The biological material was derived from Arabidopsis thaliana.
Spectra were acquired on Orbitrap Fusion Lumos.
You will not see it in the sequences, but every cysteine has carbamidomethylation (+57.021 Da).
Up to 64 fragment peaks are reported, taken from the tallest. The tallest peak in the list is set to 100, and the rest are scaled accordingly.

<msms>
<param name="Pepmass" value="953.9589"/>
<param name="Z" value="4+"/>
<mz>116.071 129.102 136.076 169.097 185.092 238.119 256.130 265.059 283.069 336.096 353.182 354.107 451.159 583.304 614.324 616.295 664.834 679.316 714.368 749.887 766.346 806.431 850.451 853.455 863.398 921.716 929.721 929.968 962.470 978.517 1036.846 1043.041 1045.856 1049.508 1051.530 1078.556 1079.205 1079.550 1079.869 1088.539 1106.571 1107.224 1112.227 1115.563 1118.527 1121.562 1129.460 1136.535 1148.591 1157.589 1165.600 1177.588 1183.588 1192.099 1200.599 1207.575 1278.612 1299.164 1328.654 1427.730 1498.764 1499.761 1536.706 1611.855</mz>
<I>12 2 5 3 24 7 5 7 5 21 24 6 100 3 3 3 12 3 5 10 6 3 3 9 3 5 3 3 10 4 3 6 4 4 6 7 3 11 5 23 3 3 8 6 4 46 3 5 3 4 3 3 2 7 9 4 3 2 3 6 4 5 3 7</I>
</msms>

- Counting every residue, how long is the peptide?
  The peptide has 37 residues.

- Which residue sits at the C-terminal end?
  The residue is proline (P).

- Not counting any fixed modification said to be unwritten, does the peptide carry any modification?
  Yes, report phosphorylation on S36.

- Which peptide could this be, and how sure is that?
  ETLNRPAAPTNYVAISKEEAASSPVSGAADHQVPAS[Phospho]P
Probability: 0.98

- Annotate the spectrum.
  451.159: y4, 1121.562: b33³⁺, 185.092: y2-H3PO4, 353.182: y4-H3PO4, 1088.539: b32³⁺, 336.096: y3-H2O, 116.071: y1, 664.834: b12²⁺, 749.887: b14²⁺, 853.455: b8, 1192.099: b23-H2O²⁺, 1078.556: b20²⁺, 265.059: y2-H2O, 1611.855: b15, 1043.041: b19²⁺, 1427.730: b13, 354.107: y3, 714.368: b13²⁺, 136.076: imm(Y), 283.069: y2, 1499.761: b14 M+1, 256.130: y3-H3PO4, 1498.764: b14, 978.517: b18²⁺, 1157.589: b22²⁺, 1045.856: b31³⁺, 1118.527: y12-H3PO4, 614.324: b5, 583.304: b11²⁺, 1177.588: b35³⁺, 1165.600: b11, 1328.654: b12, 1129.460: y11, 806.431: b15²⁺, 169.097: int PA, 1299.164: b25²⁺

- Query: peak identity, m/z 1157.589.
  m/z 1157.589 corresponds to b22²⁺, i.e. the first 22 residues (ETLNRPAAPTNYVAISKEEAAS), charge 2+.

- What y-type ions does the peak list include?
  y1, y2, y3, y4 and y11.